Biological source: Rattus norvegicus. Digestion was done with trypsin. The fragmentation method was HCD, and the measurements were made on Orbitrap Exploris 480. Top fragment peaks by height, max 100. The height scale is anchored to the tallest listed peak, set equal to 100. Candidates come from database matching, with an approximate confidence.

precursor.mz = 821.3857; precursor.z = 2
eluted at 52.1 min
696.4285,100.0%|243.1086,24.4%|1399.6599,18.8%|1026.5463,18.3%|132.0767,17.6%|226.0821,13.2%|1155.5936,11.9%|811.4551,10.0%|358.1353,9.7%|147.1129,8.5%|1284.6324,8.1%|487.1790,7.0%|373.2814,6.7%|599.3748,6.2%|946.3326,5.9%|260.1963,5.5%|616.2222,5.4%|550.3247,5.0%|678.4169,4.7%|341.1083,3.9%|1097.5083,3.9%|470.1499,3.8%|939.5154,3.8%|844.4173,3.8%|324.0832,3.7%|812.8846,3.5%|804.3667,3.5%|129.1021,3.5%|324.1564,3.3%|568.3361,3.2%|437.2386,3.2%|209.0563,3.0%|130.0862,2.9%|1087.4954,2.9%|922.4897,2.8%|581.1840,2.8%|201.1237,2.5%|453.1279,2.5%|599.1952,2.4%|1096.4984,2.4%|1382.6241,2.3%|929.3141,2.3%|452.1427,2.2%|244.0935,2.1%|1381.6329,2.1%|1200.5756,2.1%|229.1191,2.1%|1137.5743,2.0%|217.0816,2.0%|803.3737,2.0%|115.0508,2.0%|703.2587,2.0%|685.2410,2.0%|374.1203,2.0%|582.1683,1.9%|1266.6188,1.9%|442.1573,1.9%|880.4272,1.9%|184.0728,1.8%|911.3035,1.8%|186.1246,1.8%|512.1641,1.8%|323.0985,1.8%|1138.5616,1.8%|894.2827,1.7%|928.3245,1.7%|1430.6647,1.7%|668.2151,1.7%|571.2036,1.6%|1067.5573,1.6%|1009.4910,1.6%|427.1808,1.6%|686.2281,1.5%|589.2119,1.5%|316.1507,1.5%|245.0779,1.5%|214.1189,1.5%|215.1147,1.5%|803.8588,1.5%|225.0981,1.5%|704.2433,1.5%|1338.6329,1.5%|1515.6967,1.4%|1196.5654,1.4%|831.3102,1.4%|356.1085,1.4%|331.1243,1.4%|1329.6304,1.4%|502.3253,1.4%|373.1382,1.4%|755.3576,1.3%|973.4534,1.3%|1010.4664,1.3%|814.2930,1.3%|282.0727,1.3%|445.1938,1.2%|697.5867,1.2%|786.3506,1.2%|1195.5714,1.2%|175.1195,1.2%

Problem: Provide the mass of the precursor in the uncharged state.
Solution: From (m/z − 1.00728) × 2 we get 1640.757 Da.

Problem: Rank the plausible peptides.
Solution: {"NQDEESQDPPELLK": "very strong, 99%"}

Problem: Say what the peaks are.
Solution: 129.1021 (y1-H2O), 130.0862 (y1-NH3), 147.1129 (y1), 215.1147 (a2), 217.0816 (int(ES)), 225.0981 (b2-H2O), 226.0821 (b2-NH3), 243.1086 (b2), 244.0935 (int(QD)), 245.0779 (int(DE)), 260.1963 (y2), 324.1564 (int(PPE)), 331.1243 (int(SQD)), 341.1083 (b3-NH3), 356.1085 (int(DEE-H2O)), 358.1353 (b3), 373.1382 (int(QDE)), 373.2814 (y3), 374.1203 (int(DEE)), 437.2386 (int(PPEL)), 470.1499 (b4-NH3), 487.1790 (b4), 502.3253 (y4), 550.3247 (int(PPELL)), 599.1952 (b5-NH3), 599.3748 (y5), 616.2222 (b5), 678.4169 (y6-H2O), 685.2410 (b6-H2O), 686.2281 (b6-NH3), 696.4285 (y6), 703.2587 (b6), 755.3576 (y13-H2O++), 811.4551 (y7), 814.2930 (b7-NH3), 831.3102 (b7), 922.4897 (y8-NH3), 928.3245 (b8-H2O), 929.3141 (b8-NH3), 939.5154 (y8), 946.3326 (b8), 1026.5463 (y9), 1137.5743 (y10-H2O), 1138.5616 (y10-NH3), 1155.5936 (y10), 1266.6188 (y11-H2O), 1284.6324 (y11), 1382.6241 (y12-NH3), 1399.6599 (y12)